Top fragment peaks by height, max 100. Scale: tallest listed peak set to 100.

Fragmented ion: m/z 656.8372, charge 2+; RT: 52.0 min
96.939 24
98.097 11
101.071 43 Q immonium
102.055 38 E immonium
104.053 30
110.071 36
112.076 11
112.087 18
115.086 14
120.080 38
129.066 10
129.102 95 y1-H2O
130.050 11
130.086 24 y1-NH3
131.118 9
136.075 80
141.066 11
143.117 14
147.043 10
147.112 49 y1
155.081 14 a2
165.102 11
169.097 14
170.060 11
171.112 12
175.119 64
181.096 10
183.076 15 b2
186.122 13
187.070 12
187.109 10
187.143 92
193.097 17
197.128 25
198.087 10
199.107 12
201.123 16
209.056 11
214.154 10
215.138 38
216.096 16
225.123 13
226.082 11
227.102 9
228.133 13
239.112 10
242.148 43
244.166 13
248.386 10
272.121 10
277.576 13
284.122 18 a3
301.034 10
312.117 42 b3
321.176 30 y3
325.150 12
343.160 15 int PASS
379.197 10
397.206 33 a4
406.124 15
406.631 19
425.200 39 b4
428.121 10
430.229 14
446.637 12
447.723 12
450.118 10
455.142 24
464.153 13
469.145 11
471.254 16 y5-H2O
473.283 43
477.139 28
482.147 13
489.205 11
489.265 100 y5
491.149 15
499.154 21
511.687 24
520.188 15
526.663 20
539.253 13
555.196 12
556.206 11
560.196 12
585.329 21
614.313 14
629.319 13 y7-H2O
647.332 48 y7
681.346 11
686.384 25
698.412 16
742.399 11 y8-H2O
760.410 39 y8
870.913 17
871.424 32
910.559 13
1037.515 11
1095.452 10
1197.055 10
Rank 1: (pyro)-QAEIQLGTPASSK (99%)
PTMs: cyclisation to pyroglutamate on the N-terminus; Molecular formula: C56H93N15O21; Precursor error: -5.5 ppm; Matched intensity: 32%; Backbone bonds with an ion: 8 of 12; Measured neutral mass: 1311.660 Da

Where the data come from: The sample was obtained from Nitrospira moscoviensis. Sample conditions: run type: fraction series; strain: M-1; genome: NZ_CP011801.1; material: cells; medium: NOB mineral salts medium with nitrite; setting: membrane bioreactor, steady state; extract: soluble protein fraction, high pH reversed-phase fractionated; fraction: high pH fraction 3. Enzyme: trypsin. The data come from Q Exactive.